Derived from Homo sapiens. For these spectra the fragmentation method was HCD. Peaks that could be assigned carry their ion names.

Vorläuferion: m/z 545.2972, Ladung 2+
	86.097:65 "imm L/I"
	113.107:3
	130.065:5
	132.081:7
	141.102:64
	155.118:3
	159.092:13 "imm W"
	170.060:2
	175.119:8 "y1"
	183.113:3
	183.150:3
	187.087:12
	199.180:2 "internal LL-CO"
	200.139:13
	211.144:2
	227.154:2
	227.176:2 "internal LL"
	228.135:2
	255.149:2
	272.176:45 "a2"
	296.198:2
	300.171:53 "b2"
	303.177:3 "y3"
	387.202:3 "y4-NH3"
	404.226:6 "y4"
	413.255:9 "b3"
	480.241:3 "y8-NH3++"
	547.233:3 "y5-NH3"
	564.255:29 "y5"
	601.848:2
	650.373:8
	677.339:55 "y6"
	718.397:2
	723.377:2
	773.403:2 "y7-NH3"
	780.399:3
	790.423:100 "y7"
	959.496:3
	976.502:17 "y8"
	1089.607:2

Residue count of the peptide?
The peptide has 9 residues.

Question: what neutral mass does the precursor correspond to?
1088.580 Da, where the mass equals 2 times (m/z − 1.00728).

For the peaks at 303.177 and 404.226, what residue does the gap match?
The gap is 101.049, which matches threonine (T), residue mass 101.048.

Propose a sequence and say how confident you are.
IWLLC(+57.02)TGAR (confident, 99%)

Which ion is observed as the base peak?
The ion y7 gives the peak at m/z 790.423; it corresponds to the last 7 residues (LLCTGAR), charge 1+.

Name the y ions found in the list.
y1, y3, y4, y5, y6, y7 and y8.

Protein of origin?
Small ribosomal subunit protein uS7 (RPS5, P46782), residues 151 to 159.